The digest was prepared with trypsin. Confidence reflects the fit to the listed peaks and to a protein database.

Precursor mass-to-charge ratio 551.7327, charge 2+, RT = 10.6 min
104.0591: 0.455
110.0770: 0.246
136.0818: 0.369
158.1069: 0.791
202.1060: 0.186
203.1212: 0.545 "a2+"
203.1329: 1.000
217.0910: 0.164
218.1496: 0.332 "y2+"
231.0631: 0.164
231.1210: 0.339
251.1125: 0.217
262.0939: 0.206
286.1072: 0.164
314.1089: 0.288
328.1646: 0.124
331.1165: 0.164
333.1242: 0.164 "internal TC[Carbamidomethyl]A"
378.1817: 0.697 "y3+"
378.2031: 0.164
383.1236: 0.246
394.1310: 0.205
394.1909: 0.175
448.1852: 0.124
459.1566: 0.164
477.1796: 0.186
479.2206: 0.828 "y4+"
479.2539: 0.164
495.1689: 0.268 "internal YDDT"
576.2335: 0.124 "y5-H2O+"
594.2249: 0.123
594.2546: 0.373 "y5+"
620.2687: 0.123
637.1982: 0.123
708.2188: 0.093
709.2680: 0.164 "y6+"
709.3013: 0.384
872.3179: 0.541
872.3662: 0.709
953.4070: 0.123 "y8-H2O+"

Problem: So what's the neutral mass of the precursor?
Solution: 1101.451 Da = 2 × (m/z − 1.00728).

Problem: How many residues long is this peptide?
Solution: Number of residues: 9.

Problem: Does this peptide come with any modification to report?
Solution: Yes. Reportable: carbamidomethylation on C7.

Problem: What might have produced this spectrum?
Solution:
- MVYDDTC[Carbamidomethyl]AK [very strong]

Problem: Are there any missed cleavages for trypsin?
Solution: Zero.